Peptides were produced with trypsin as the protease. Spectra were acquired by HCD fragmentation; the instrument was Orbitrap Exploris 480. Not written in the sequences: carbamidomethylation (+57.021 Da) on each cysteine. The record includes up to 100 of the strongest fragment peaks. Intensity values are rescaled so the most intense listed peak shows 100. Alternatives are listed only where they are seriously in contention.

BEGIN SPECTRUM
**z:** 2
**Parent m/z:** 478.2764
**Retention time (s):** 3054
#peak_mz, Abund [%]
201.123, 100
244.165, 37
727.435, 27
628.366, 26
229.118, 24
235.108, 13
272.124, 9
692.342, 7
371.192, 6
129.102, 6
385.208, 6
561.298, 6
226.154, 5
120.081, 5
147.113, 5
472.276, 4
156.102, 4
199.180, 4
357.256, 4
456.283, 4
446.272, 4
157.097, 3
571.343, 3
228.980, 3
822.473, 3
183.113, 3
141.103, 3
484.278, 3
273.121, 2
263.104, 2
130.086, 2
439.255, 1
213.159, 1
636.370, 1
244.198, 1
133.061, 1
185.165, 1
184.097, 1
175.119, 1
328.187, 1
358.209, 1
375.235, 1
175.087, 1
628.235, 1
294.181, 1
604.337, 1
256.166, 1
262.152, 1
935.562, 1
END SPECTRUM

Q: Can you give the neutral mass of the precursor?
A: 954.538 Da, from (m/z − 1.00728) × 2.

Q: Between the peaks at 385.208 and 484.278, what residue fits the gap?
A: A difference of 99.070 is observed; it matches valine (V), residue mass 99.068.

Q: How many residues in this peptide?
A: It contains 9 residues.

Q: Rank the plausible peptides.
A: DIVGVDLPK
Confidence in the match: 99%

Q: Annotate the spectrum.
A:
  147.113 y1 +K
  244.165 y2 +P
  472.276 y4 +DL
  571.343 y5 +V
  628.366 y6 +G
  727.435 y7 +V
  229.118 b2 +DI
  328.187 b3 +V
  385.208 b4 +G
  484.278 b5 +V
  129.102 y1-H2O
  130.086 y1-NH3
  226.154 y2-H2O
  201.123 a2
  456.283 a5
  157.097 VG internal
  185.165 IV-CO internal
  213.159 IV internal
  256.166 VGV internal
  272.124 GVD internal
  371.192 VGVD internal

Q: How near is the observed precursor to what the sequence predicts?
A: Referenced to the computed m/z of 478.2766, the error is -0.4 ppm.

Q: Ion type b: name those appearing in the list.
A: b2, b3, b4 and b5.

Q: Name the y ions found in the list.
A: y1, y2, y4, y5, y6 and y7.

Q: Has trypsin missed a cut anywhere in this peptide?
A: No missed cleavages.